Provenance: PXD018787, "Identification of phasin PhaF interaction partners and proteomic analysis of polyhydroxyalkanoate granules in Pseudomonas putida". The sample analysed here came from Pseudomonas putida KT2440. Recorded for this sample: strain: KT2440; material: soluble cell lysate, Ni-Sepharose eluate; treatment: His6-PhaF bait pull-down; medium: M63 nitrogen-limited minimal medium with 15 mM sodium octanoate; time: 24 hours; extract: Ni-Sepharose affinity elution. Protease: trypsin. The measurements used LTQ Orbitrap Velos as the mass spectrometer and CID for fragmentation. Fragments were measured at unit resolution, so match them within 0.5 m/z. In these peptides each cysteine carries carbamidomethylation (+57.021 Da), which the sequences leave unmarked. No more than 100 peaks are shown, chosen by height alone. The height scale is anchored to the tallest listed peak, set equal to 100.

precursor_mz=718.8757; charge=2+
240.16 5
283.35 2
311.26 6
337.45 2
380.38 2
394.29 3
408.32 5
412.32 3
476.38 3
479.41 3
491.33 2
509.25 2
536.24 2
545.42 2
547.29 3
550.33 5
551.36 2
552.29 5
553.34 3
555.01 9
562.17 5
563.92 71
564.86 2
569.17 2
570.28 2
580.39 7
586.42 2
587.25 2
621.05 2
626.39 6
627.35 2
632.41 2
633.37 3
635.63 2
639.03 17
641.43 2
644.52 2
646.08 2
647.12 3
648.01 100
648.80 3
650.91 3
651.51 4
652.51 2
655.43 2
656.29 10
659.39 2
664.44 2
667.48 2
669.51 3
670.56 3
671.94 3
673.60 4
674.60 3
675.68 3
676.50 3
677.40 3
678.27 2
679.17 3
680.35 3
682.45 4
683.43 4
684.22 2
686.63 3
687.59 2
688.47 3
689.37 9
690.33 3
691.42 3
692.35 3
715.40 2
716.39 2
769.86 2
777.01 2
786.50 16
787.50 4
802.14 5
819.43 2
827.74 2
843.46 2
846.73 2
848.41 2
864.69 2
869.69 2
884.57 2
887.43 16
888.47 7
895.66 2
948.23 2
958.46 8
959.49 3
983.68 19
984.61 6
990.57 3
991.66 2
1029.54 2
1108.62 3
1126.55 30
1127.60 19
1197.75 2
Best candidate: AAPAPAATAPAAGSNAK [0.98]
Mods: none
Elemental formula: C61H101N19O21
Calculated monoisotopic mass: 1435.7419 Da
Share of listed intensity explained: 61%
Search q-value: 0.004
Observed mass: 1435.737 Da
Specificity: one end was not made by the enzyme
Assigned peaks: 476.38 -> y5; 547.29 -> y6; 786.50 -> y9; 887.43 -> y10; 958.46 -> y11; 1029.54 -> y12; 1126.55 -> y13; 563.92 -> y13^2+; 648.01 -> y15^2+; 240.16 -> b3; 311.26 -> b4; 408.32 -> b5; 479.41 -> b6; 550.33 -> b7; 651.51 -> b8; 1108.62 -> y13-H2O; 555.01 -> y13-H2O^2+; 639.03 -> y15-H2O^2+; 633.37 -> b8-H2O; 283.35 -> a4; 551.36 -> b7 isotope; 652.51 -> b8 isotope; 787.50 -> y9 isotope; 888.47 -> y10 isotope; 959.49 -> y11 isotope; 1127.60 -> y13 isotope